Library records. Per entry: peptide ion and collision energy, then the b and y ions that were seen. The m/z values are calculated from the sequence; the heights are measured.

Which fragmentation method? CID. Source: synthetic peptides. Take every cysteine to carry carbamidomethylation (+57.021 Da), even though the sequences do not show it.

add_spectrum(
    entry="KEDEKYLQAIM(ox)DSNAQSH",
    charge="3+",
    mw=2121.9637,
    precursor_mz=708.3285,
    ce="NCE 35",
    data=[
    (243.109, 93, "y2"),
    (258.145, 21, "b2"),
    (322.143, 6, "y6^2"),
    (371.167, 67, "y3"),
    (373.172, 109, "b3"),
    (397.190, 13, "b6^2"),
    (442.204, 103, "y4"),
    (453.175, 152, "y8^2"),
    (502.214, 97, "b4"),
    (509.717, 203, "y9^2"),
    (517.761, 59, "b8^2"),
    (545.235, 131, "y10^2"),
    (553.280, 164, "b9^2"),
    (556.247, 127, "y5"),
    (609.822, 587, "b10^2"),
    (630.309, 142, "b5"),
    (643.279, 391, "y6"),
    (665.806, 89, "y12^2"),
    (683.340, 174, "b11^2"),
    (740.853, 255, "b12^2"),
    (747.338, 46, "y13^2"),
    (758.306, 510, "y7"),
    (784.369, 65, "b13^2"),
    (793.373, 82, "b6"),
    (811.386, 78, "y14^2"),
    (841.391, 380, "b14^2"),
    (875.907, 249, "y15^2"),
    (876.909, 197, "b15^2"),
    (905.342, 999, "y8"),
    (906.457, 653, "b7"),
    (933.420, 341, "y16^2"),
    (940.938, 280, "b16^2"),
    (984.454, 334, "b17^2"),
    (997.942, 615, "y17^2"),
    (1018.426, 270, "y9"),
    (1034.515, 153, "b8"),
    (1089.463, 270, "y10"),
    (1105.552, 134, "b9"),
    (1217.521, 25, "y11"),
    (1218.636, 97, "b10"),
    (1330.606, 15, "y12"),
    (1365.672, 6, "b11"),
    (1480.699, 5, "b12"),
    (1493.669, 14, "y13"),
    (1567.731, 2, "b13"),
    (1621.764, 1, "y14"),
    (1750.807, 1, "y15"),
    (1752.811, 2, "b15")
]
)

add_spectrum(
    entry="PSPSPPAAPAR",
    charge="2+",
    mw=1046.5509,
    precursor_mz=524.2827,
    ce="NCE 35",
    data=[
    (175.119, 3, "y1"),
    (185.092, 50, "b2"),
    (243.145, 1, "y5^2"),
    (246.156, 2, "y2"),
    (282.145, 4, "b3"),
    (291.672, 8, "y6^2"),
    (340.198, 528, "y7^2"),
    (343.209, 13, "y3"),
    (369.177, 89, "b4"),
    (383.714, 12, "y8^2"),
    (414.246, 5, "y4"),
    (432.240, 999, "y9^2"),
    (466.230, 14, "b5"),
    (475.756, 79, "y10^2"),
    (485.283, 4, "y5"),
    (563.282, 1, "b6"),
    (582.336, 33, "y6"),
    (634.320, 4, "b7"),
    (679.389, 226, "y7"),
    (705.357, 11, "b8"),
    (766.421, 28, "y8"),
    (802.409, 1, "b9"),
    (863.473, 174, "y9"),
    (873.446, 3, "b10"),
    (950.505, 11, "y10")
]
)

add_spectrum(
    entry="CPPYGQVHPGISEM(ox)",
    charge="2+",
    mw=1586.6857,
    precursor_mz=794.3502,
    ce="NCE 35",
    data=[
    (258.091, 30, "b2"),
    (295.096, 11, "y2"),
    (355.143, 42, "b3"),
    (382.128, 55, "y3"),
    (443.210, 3, "y8^2"),
    (470.211, 7, "b8^2"),
    (495.212, 12, "y4"),
    (507.240, 2, "y9^2"),
    (518.207, 142, "b4"),
    (547.248, 29, "b10^2"),
    (552.233, 42, "y5"),
    (575.228, 51, "b5"),
    (603.790, 29, "b11^2"),
    (617.282, 14, "y11^2"),
    (647.306, 24, "b12^2"),
    (649.286, 607, "y6"),
    (665.808, 999, "y12^2"),
    (703.287, 180, "b6"),
    (711.827, 162, "b13^2"),
    (714.335, 306, "y13^2"),
    (786.345, 246, "y7"),
    (802.355, 27, "b7"),
    (885.413, 102, "y8"),
    (939.414, 438, "b8"),
    (1013.472, 39, "y9"),
    (1036.467, 8, "b9"),
    (1070.494, 385, "y10"),
    (1093.488, 17, "b10"),
    (1206.572, 121, "b11"),
    (1233.557, 88, "y11"),
    (1293.604, 24, "b12"),
    (1330.610, 336, "y12"),
    (1422.647, 17, "b13")
]
)

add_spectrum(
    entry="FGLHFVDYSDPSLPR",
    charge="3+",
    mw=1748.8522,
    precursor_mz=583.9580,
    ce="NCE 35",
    data=[
    (175.119, 9, "y1"),
    (193.132, 1, "y3^2"),
    (205.097, 3, "b2"),
    (228.124, 2, "b4^2"),
    (272.172, 70, "y2"),
    (285.174, 772, "y5^2"),
    (318.181, 3, "b3"),
    (342.687, 148, "y6^2"),
    (351.192, 6, "b6^2"),
    (385.256, 74, "y3"),
    (386.203, 36, "y7^2"),
    (408.706, 29, "b7^2"),
    (455.240, 42, "b4"),
    (467.735, 67, "y8^2"),
    (472.288, 225, "y4"),
    (490.237, 132, "b8^2"),
    (525.249, 100, "y9^2"),
    (533.753, 173, "b9^2"),
    (569.341, 999, "y5"),
    (574.783, 285, "y10^2"),
    (602.309, 27, "b5"),
    (639.793, 31, "b11^2"),
    (684.367, 162, "y6"),
    (701.377, 123, "b6"),
    (771.400, 91, "y7"),
    (773.388, 16, "y13^2"),
    (788.378, 13, "b14^2"),
    (801.899, 14, "y14^2"),
    (816.404, 127, "b7"),
    (934.463, 13, "y8"),
    (979.467, 59, "b8"),
    (1049.490, 17, "y9"),
    (1066.499, 66, "b9"),
    (1181.526, 245, "b10"),
    (1365.611, 1, "b12")
]
)

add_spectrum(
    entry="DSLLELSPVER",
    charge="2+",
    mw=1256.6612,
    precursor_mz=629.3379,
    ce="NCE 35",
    data=[
    (203.066, 4, "b2"),
    (304.162, 12, "y2"),
    (316.150, 133, "b3"),
    (350.703, 1, "y6^2"),
    (403.230, 7, "y3"),
    (415.224, 1, "y7^2"),
    (429.234, 207, "b4"),
    (471.766, 31, "y8^2"),
    (500.283, 537, "y4"),
    (528.308, 98, "y9^2"),
    (558.277, 323, "b5"),
    (571.824, 8, "y10^2"),
    (587.315, 999, "y5"),
    (671.361, 592, "b6"),
    (700.399, 550, "y6"),
    (758.393, 369, "b7"),
    (829.441, 613, "y7"),
    (855.446, 4, "b8"),
    (942.525, 223, "y8"),
    (954.514, 17, "b9"),
    (1055.609, 4, "y9"),
    (1083.557, 31, "b10")
]
)

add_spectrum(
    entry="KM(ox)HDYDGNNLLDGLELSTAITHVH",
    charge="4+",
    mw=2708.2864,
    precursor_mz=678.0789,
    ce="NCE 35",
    data=[
    (207.102, 2, "b3^2"),
    (226.462, 4, "y6^3"),
    (231.100, 4, "b5^3"),
    (247.130, 5, "y4^2"),
    (255.145, 22, "y2"),
    (260.145, 3, "y7^3"),
    (269.443, 7, "b6^3"),
    (276.138, 10, "b2"),
    (289.156, 1, "y8^3"),
    (326.464, 8, "b8^3"),
    (326.850, 3, "y9^3"),
    (339.190, 16, "y6^2"),
    (346.147, 16, "b5^2"),
    (364.479, 4, "b9^3"),
    (389.714, 18, "y7^2"),
    (392.204, 38, "y3"),
    (402.173, 5, "b10^3"),
    (403.661, 27, "b6^2"),
    (413.197, 18, "b3"),
    (426.566, 12, "y12^3"),
    (432.171, 13, "b7^2"),
    (433.230, 22, "y8^2"),
    (478.210, 11, "b12^3"),
    (489.193, 86, "b8^2"),
    (489.772, 86, "y9^2"),
    (493.252, 125, "y4"),
    (497.217, 17, "b13^3"),
    (502.603, 13, "y14^3"),
    (528.224, 69, "b4"),
    (540.298, 34, "y15^3"),
    (546.214, 250, "b9^2"),
    (554.293, 44, "y10^2"),
    (578.312, 49, "y16^3"),
    (602.756, 629, "b10^2"),
    (606.336, 181, "y5"),
    (610.835, 36, "y11^2"),
    (615.621, 41, "b16^3"),
    (616.327, 29, "y17^3"),
    (635.334, 24, "y18^3"),
    (639.346, 195, "y12^2"),
    (644.632, 42, "b17^3"),
    (659.298, 350, "b11^2"),
    (673.676, 1, "y19^3"),
    (678.314, 1, "b18^3"),
    (691.287, 31, "b5"),
    (696.859, 355, "y13^2"),
    (716.812, 70, "b12^2"),
    (728.031, 60, "y20^3"),
    (739.688, 18, "b20^3"),
    (745.322, 106, "b13^2"),
    (753.402, 999, "y14^2"),
    (766.373, 24, "y21^3"),
    (773.370, 33, "b21^3"),
    (778.421, 109, "y7"),
    (801.865, 130, "b14^2"),
    (806.314, 42, "b6"),
    (809.944, 134, "y15^2"),
    (819.057, 66, "b22^3"),
    (852.080, 38, "b23^3"),
    (861.071, 60, "y23^3"),
    (863.335, 19, "b7"),
    (865.453, 161, "y8"),
    (866.386, 438, "b15^2"),
    (866.965, 438, "y16^2"),
    (922.928, 66, "b16^2"),
    (923.987, 81, "y17^2"),
    (952.497, 71, "y18^2"),
    (966.444, 35, "b17^2"),
    (977.378, 28, "b8"),
    (978.537, 65, "y9"),
    (1010.011, 26, "y19^2"),
    (1016.968, 16, "b18^2"),
    (1052.486, 51, "b19^2"),
    (1091.421, 19, "b9"),
    (1091.542, 19, "y20^2"),
    (1107.579, 26, "y10"),
    (1149.056, 1, "y21^2"),
    (1159.552, 4, "b21^2"),
    (1204.505, 6, "b10"),
    (1220.663, 2, "y11"),
    (1228.082, 8, "b22^2"),
    (1277.616, 2, "b23^2"),
    (1277.685, 2, "y12"),
    (1317.589, 1, "b11"),
    (1432.616, 2, "b12"),
    (1505.796, 2, "y14")
]
)

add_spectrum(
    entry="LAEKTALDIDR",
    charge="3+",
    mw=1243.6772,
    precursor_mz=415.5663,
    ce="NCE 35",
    data=[
    (175.119, 53, "y1"),
    (185.128, 342, "b2"),
    (202.119, 21, "y3^2"),
    (259.632, 28, "y4^2"),
    (272.160, 6, "b5^2"),
    (290.146, 128, "y2"),
    (307.679, 8, "b6^2"),
    (314.171, 30, "b3"),
    (316.174, 72, "y5^2"),
    (351.693, 13, "y6^2"),
    (364.221, 132, "b7^2"),
    (402.217, 17, "y7^2"),
    (403.230, 218, "y3"),
    (442.266, 40, "b4"),
    (466.264, 100, "y8^2"),
    (518.257, 394, "y4"),
    (530.785, 999, "y9^2"),
    (535.790, 15, "b10^2"),
    (543.314, 23, "b5"),
    (566.304, 947, "y10^2"),
    (614.351, 88, "b6"),
    (631.341, 52, "y5"),
    (702.378, 19, "y6"),
    (727.435, 42, "b7"),
    (803.426, 15, "y7"),
    (842.462, 38, "b8"),
    (931.521, 2, "y8")
]
)

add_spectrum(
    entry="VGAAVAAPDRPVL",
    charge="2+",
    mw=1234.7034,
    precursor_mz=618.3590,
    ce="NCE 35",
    data=[
    (228.134, 26, "b3"),
    (231.170, 1, "y2"),
    (299.171, 133, "b4"),
    (328.223, 36, "y3"),
    (348.706, 1, "y6^2"),
    (384.224, 7, "y7^2"),
    (398.240, 241, "b5"),
    (419.743, 1, "y8^2"),
    (454.751, 3, "b10^2"),
    (469.277, 245, "b6"),
    (484.324, 14, "y4"),
    (503.277, 28, "b11^2"),
    (504.795, 10, "y10^2"),
    (540.314, 552, "b7"),
    (552.812, 240, "b12^2"),
    (568.825, 3, "y12^2"),
    (599.351, 11, "y5"),
    (637.367, 9, "b8"),
    (696.404, 999, "y6"),
    (752.394, 11, "b9"),
    (767.441, 487, "y7"),
    (838.478, 726, "y8"),
    (908.495, 76, "b10"),
    (937.547, 124, "y9"),
    (1005.548, 3, "b11"),
    (1008.584, 16, "y10"),
    (1079.621, 4, "y11"),
    (1104.616, 4, "b12"),
    (1136.642, 2, "y12")
]
)